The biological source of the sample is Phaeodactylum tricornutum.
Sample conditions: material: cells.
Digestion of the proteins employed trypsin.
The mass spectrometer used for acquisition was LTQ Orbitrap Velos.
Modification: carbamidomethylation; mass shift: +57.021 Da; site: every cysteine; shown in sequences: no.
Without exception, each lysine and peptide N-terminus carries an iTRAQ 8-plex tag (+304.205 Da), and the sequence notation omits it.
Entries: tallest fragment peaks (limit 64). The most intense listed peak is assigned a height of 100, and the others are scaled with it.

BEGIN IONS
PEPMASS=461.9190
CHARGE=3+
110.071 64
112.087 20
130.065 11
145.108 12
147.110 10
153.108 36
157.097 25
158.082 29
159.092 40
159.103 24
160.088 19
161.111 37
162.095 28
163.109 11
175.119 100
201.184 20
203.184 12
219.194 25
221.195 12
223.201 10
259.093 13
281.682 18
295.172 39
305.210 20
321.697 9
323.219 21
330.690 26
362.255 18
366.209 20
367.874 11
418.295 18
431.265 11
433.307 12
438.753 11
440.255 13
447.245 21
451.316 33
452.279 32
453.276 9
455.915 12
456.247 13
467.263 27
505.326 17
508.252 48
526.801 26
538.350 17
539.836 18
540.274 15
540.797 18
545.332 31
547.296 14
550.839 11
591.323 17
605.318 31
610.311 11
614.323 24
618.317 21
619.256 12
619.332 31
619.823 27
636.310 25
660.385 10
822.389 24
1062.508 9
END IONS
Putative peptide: TRWQGFER
Confidence: 99%
Chemical formula: C55[13C]7H94N19[15N]O16
Precursor error: -0.7 ppm
Share of listed intensity explained: 33%
Cleavages seen: 6 of 7
Order not shown by the fragments: T1-R2
Identified fragments: 175.119 (y_1 +R); 508.252 (y_4 +GFE); 636.310 (y_5 +Q); 822.389 (y_6 +W); 281.682 (b_2^2+ +TR); 438.753 (b_4^2+ +WQ); 467.263 (b_5^2+ +G); 540.797 (b_6^2+ +F); 605.318 (b_7^2+ +E); 545.332 (b_2-17); 366.209 (b_3-17^2+); 455.915 (precursor-18^3+); 456.247 (precursor-17^3+); 112.087 (R-17 immonium); 159.092 (W immonium); 305.210 (intact tag)